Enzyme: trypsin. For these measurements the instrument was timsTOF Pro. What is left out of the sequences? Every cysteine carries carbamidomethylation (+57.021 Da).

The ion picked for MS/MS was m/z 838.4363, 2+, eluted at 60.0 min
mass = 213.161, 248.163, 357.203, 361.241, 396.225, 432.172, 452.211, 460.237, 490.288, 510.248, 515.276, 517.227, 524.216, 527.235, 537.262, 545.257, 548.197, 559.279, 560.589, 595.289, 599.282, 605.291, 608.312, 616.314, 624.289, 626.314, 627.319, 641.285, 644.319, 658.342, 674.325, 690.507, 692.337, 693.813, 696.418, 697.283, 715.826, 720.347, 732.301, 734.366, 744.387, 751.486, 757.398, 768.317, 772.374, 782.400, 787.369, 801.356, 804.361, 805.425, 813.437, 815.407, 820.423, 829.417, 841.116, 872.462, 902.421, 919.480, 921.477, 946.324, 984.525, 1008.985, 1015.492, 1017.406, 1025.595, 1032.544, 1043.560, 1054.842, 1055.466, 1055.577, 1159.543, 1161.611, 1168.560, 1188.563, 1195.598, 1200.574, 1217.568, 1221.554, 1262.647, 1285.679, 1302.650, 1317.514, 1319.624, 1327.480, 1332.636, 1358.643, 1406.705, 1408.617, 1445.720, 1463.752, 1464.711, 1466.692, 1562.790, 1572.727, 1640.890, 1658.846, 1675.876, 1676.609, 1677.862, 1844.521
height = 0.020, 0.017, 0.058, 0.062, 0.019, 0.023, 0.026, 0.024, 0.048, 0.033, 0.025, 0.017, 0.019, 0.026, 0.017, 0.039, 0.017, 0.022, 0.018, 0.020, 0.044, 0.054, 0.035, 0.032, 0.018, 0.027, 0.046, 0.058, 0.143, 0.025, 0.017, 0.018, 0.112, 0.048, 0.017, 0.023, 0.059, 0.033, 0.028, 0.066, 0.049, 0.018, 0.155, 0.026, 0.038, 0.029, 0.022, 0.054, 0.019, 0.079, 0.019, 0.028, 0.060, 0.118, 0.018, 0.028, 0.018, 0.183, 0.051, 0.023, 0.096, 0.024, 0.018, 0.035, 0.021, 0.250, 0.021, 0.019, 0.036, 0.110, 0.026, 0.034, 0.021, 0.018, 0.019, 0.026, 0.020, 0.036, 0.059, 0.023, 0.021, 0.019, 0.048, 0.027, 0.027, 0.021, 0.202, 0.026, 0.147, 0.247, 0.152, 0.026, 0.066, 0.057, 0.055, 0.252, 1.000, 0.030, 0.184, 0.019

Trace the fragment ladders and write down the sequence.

A precursor at m/z 838.4363 with charge 2+ means a neutral mass of 1674.858 Da.

y series, read from the C-terminus, beginning at water plus a proton (19.018):
y2 248.163: +229.145 = a gap, perhaps K + T
y3 361.241: +113.078 = L/I
y4 490.288: +129.047 = E
y6 692.337: +202.049 = a gap, perhaps D + S
y7 805.425: +113.088 = L/I
y8 919.480: +114.055 = N
y10 1161.611: +242.131 = a gap, perhaps E + L/I, or K + N
y11 1262.647: +101.036 = T
y13 1406.705: +144.058 = a gap, perhaps G + S
y? 1562.790: +156.085 = a gap, perhaps R, or G + V
Last y ion to MH+: 113.08 = L/I

b ladder from the N-terminus, baseline proton = 1.007:
b2 213.161: +212.154 = a gap, perhaps L/I + V
b? 515.276: +302.115 = a stretch that the mass alone does not identify
b? 644.319: +129.043 = E
b? 757.398: +113.079 = L/I
b? 984.525: +227.127 = a gap, perhaps A + R, or L/I + N, or Q + V

Across the two ladders, b 213.161 to the complement of y 1562.790: 99.08 = V
Across the two ladders, b 213.161 to the complement of y 1406.705: 57.01 = G

Result: LVG{144.058}TELNL{202.049}EL{229.145}, incomplete where a mass is shown. L is written for L/I.

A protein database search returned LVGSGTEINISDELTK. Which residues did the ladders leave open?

144.058 = SG (calculated 144.053)
202.049 = SD (calculated 202.059)
229.145 = TK (calculated 229.143)
Peptide mass: 1674.868 Da (calculated).

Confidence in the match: 99%
Identified fragments:
* 1032.544 = y9
* 1406.705 = y13
* 919.480 = y8
* 757.398 = b8
* 1445.720 = y14-H2O
* 644.319 = b7
* 829.417 = precursor-H2O^2
* 692.337 = y6
* 984.525 = b10
* 805.425 = y7
* 1562.790 = y15
* 361.241 = y3
* 1262.647 = y11
* 490.288 = y4
* 1161.611 = y10
* 626.314 = b7-H2O
* 515.276 = b6
* 460.237 = y8^2
* 1168.560 = b12-H2O
* 1302.650 = y12-NH3
* 213.161 = b2
* 396.225 = b5-H2O
* 674.325 = y6-H2O
* 248.163 = y2